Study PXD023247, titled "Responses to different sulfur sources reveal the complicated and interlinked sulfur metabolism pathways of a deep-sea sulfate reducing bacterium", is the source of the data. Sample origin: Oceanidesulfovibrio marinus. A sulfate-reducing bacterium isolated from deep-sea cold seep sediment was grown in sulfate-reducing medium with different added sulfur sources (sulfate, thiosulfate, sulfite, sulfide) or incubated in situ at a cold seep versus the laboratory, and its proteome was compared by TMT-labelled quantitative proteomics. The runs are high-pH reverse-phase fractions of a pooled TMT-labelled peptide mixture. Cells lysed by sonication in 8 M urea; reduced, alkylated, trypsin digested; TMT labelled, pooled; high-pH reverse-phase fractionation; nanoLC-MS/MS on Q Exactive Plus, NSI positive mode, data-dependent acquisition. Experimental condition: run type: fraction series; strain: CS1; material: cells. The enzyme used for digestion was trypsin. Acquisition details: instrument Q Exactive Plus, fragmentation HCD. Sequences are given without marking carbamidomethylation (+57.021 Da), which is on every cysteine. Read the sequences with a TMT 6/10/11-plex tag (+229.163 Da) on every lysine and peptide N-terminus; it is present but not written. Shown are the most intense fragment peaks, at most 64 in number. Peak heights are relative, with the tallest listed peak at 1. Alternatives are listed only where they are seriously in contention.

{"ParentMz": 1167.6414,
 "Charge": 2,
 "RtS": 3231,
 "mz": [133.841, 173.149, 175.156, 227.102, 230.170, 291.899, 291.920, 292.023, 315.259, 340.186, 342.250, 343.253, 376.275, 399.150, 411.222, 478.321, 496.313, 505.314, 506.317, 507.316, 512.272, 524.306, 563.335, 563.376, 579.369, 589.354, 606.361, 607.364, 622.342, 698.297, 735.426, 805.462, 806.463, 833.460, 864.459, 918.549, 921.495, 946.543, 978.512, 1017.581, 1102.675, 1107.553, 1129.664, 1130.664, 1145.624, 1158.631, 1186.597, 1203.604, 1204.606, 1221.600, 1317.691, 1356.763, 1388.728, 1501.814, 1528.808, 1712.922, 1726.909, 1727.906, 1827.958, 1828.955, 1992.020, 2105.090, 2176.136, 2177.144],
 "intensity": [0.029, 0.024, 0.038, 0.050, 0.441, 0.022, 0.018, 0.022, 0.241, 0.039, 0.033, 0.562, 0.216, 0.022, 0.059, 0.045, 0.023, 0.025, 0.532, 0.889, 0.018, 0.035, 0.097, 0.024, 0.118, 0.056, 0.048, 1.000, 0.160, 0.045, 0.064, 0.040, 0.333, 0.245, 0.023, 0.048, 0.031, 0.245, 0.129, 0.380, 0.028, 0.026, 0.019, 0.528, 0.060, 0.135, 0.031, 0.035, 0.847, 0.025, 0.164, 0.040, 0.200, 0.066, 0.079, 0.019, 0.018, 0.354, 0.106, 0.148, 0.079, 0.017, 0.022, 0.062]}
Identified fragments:
227.102: int. PE
230.170: cleaved tag
315.259: a1
340.186: int. PEI
343.253: b1
376.275: y1
399.150: int. PEGD
411.222: int. PEIA
478.321: a2
506.317: b2
507.316: y2
524.306: int. PEIAL
579.369: a3
589.354: b3-H2O
607.364: b3
622.342: y3
735.426: y4
805.462: a5
806.463: y5
833.460: b5
864.459: y14 2+
918.549: a6
921.495: y6
946.543: b6
978.512: y7
1017.581: b7
1102.675: a8
1107.553: y8
1130.664: b8
1158.631: precursor-H2O 2+
1186.597: y9-H2O
1204.606: y9
1317.691: y10
1356.763: b10
1388.728: y11
1501.814: y12
1528.808: b12
1712.922: b14
1727.906: y14
1827.958: b15
1828.955: y15
1992.020: y16
Sequences that fit:
1. IYTPEIALPEGDALDMK (prob. 99%)
PTMs: only the fixed ones
Chemical formula: C100[13C]8H174N20[15N]2O32S
Calculated monoisotopic mass: 2333.2594 Da
Bond coverage: 15 of 16
Residues the ladder does not order: P4-E5